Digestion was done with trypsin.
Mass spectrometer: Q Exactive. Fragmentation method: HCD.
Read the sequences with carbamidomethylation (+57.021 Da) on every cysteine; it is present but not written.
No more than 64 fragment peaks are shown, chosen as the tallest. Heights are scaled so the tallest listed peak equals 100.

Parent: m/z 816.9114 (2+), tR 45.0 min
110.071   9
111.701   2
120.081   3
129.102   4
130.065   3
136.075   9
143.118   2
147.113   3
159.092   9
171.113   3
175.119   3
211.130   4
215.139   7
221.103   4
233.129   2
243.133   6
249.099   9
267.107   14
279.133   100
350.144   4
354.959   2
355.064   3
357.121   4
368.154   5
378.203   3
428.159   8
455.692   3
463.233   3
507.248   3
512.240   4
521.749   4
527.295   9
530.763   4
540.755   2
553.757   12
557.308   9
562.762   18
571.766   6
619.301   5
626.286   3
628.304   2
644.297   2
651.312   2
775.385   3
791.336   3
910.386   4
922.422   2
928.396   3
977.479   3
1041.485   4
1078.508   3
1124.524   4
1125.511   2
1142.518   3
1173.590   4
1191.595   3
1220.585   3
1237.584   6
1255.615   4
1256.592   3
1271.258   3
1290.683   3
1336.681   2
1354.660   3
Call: EHTLYM(+15.99)HLTLVPY (confidence 99%)
Modifications: oxidation on M6 | Chemical formula: C76H113N17O21S | Monoisotopic mass: 1631.8018 Da | Explained intensity: 64% | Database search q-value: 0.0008 | Observed mass: 1631.808 Da | Peptide ends: one end was not made by the enzyme
Peak annotations: 110.071 (immonium H), 136.075 (immonium Y), 215.139 (int(TL)), 249.099 (b2-H2O), 267.107 (b2), 279.133 (y2), 350.144 (b3-H2O), 368.154 (b3), 378.203 (y3), 455.692 (b7-H2O++), 463.233 (b4-H2O), 512.240 (b8-H2O++), 562.762 (b9-H2O++), 571.766 (b9++), 619.301 (b10-H2O++), 626.286 (b5-H2O), 628.304 (b10++), 644.297 (b5), 791.336 (b6), 910.386 (b7-H2O), 928.396 (b7), 977.479 (b8-CH4SO), 1041.485 (b8), 1124.524 (b9-H2O), 1142.518 (b9), 1237.584 (b10-H2O), 1255.615 (b10), 1290.683 (b11-CH4SO), 1336.681 (b11-H2O), 1354.660 (b11)